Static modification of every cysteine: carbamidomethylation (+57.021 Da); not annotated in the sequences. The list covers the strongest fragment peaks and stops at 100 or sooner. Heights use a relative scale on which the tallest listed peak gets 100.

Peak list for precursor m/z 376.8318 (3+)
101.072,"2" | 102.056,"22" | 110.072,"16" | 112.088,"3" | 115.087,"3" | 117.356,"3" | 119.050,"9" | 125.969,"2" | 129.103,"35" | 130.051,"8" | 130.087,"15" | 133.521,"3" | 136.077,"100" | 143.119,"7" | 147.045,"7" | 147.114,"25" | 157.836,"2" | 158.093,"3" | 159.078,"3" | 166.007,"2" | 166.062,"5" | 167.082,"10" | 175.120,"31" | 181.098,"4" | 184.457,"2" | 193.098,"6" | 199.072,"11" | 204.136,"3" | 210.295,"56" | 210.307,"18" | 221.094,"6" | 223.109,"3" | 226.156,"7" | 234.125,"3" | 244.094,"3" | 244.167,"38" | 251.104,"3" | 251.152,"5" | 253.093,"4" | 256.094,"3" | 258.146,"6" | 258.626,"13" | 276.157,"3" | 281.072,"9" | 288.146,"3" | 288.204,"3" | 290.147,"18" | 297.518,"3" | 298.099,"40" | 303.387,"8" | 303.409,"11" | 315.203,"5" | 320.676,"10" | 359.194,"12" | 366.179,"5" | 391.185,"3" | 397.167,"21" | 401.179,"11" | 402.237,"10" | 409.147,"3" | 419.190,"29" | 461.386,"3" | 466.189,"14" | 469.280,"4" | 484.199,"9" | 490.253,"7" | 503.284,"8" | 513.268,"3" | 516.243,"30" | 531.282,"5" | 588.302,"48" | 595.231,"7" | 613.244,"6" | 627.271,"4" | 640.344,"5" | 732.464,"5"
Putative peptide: CHVSEPEDR [99%]
Formula: C44H69N15O18S | Mass error: +6.2 ppm | Source protein: Dehydrogenase/reductase 4 (Dhrs4, Q9VRJ4) | Residues: 127-135 | Species: Drosophila melanogaster | Observed mass: 1127.474 Da | Order taken from the database: C1-H2
Peak annotations:
175.120 → y1+
290.147 → y2+
419.190 → y3+
516.243 → y4+
258.626 → y4++
298.099 → b2+
397.167 → b3+
484.199 → b4+
613.244 → b5+
158.093 → y1-NH3+
401.179 → y3-H2O+
627.271 → y5-H2O+
466.189 → b4-H2O+
595.231 → b5-H2O+
102.056 → imm E
110.072 → imm H
112.088 → imm R-NH3
Further peaks fit a co-eluting peptide: YGESAPK/2 at m/z 376.19, with y1+ 147.114, b2+ 221.094, y2+ 244.167, y3+ 315.203, y4+ 402.237, y5+ 531.282, y6+ 588.302

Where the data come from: Sample from Drosophila melanogaster. Enzyme used for proteolysis: trypsin. MS2 fragmentation method: HCD.